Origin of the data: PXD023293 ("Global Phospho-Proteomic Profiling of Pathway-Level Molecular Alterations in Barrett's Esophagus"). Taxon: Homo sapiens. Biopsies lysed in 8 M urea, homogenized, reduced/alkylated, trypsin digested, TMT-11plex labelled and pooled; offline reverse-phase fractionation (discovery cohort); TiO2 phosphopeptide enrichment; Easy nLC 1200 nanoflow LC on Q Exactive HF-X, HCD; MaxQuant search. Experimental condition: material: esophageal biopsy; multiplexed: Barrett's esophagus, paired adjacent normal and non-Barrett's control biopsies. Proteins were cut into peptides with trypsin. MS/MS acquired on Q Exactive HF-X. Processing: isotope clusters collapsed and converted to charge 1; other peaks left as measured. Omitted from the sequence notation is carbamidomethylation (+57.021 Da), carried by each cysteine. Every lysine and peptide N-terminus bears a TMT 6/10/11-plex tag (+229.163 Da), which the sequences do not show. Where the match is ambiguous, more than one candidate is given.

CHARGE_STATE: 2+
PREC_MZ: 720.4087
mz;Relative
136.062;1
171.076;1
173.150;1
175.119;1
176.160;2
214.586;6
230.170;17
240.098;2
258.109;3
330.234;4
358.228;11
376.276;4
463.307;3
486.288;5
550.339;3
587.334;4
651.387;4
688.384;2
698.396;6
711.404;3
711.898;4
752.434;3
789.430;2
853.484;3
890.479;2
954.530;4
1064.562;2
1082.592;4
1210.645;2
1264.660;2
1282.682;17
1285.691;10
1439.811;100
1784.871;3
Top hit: QQTTTTSSK - 99%
Modified residues: only the fixed ones; Formula: C54[13C]8H108N14[15N]2O22; Mass error: -0.3 ppm; Observed mass: 1438.803 Da; Cleavage: one end was not made by the enzyme; Order taken from the database: none
Identified fragments:
ion	m/z
whole tag	230.170
a1	330.234
b1	358.228
y1	376.276
y2	463.307
b2	486.288
y3	550.339
b3	587.334
y4	651.387
b4	688.384
prec-18(2+)	711.404
prec-17(2+)	711.898
y5	752.434
b5	789.430
y6	853.484
b6	890.479
y7	954.530
y8	1082.592
prec	1439.811